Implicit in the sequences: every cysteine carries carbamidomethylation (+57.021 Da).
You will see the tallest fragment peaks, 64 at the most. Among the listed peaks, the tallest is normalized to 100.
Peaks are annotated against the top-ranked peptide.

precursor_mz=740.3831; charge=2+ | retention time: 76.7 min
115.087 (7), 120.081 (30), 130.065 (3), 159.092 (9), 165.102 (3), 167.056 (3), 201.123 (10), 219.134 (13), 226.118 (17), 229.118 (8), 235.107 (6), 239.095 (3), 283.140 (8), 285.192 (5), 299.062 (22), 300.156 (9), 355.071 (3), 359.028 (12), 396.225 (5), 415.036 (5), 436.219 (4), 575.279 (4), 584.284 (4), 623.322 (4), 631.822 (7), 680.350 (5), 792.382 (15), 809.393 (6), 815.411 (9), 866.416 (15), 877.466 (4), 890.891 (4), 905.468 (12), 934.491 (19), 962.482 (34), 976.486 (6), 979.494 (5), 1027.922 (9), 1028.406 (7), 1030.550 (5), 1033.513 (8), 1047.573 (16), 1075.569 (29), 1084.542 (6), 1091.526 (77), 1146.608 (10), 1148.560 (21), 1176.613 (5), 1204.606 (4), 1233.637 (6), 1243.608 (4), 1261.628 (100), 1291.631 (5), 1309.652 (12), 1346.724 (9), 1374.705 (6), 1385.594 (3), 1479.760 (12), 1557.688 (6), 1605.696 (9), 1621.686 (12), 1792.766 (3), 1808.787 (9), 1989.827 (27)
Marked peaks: y2 (219.13) | y10 (1084.54) | y12 (1309.65) | b4 (396.23) | b8 (815.41) | b9 (962.48) | b10 (1075.57) | b11 (1146.61) | b12 (1261.63) | b13 (1374.71) | y2-H2O (201.12) | y12-H2O (1291.63) | b5-NH3 (436.22) | b12-H2O (1243.61) | a9 (934.49) | a10 (1047.57) | a12 (1233.64) | a13 (1346.72) | precursor (1479.76) | int GPQ (283.14) | int IAD (300.16) | imm F (120.08)
Peptide call: LGPQGPQHFIADLS (prob. 99%)
Modifications: none; Formula: C67H102N18O20; Theoretical neutral mass: 1478.7518 Da; Bond coverage: 8 of 13; Source protein: Gastrin (Gast, P48757); Taxon: Mus musculus; Residues whose order the peaks leave open: L1-G2, P3-Q4, G5-H8

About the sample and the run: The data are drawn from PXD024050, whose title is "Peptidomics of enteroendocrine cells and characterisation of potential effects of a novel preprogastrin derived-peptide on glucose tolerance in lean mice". Taxon: Mus musculus. No protease was added before measurement. Instrument of acquisition: Q Exactive.